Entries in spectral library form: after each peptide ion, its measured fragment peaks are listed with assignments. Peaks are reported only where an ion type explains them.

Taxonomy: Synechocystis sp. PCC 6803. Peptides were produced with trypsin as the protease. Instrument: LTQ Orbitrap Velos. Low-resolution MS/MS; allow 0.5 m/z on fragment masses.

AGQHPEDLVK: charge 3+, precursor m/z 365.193
351.02: 15 <y6++>
419.60: 7 <y7++>
425.15: 3 <b8++>
474.68: 46 <b9++>
483.47: 23 <y8++>
511.93: 100 <y9++>
700.40: 5 <y6>
701.47: 1 <y6 isotope>
848.42: 1 <b8>
Confidence: 0.99